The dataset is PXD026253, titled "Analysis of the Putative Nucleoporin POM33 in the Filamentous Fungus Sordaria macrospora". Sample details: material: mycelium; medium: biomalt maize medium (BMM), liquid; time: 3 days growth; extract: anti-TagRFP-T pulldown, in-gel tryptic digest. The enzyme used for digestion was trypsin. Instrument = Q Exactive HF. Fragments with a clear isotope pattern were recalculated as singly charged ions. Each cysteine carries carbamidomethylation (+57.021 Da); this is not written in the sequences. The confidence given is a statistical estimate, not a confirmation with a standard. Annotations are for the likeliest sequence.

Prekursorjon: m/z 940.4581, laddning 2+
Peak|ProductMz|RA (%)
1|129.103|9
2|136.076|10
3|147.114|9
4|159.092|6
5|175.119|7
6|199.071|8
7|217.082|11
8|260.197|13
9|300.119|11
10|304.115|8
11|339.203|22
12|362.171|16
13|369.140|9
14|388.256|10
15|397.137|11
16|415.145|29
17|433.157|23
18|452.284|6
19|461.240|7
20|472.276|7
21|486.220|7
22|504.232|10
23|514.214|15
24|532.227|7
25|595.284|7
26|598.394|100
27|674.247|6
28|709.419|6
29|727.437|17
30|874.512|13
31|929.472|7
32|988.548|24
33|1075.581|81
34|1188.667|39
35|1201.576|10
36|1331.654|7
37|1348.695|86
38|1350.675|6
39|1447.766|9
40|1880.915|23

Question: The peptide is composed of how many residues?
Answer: Its length is 16 residues.

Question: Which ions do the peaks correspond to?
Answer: y1-H2O (129.10); y1 (147.11); b2-H2O (199.07); b2 (217.08); y2 (260.20); b3-H2O (300.12); int STD (304.12); int PLQ (339.20); y3 (388.26); b4-H2O (415.15); b4 (433.16); a5 (504.23); b5-H2O (514.21); b5 (532.23); y5 (598.39); b6-H2O (674.25); y6 (727.44); y7 (874.51); y8 (988.55); y9 (1075.58); y10 (1188.67); y11 (1348.70); y12 (1447.77)

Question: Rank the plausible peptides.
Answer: ESTDVCLSNFEPLQLK
Estimated confidence: 99%

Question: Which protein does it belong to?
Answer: Transmembrane 9 superfamily member (SMACR_03025, A0A8S8ZL13), residues 219 to 234.

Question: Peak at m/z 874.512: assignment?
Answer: At m/z 874.512: y7, corresponding to the last 7 residues (FEPLQLK), charge 1+.

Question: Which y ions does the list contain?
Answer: y1, y2, y3, y5, y6, y7, y8, y9, y10, y11 and y12.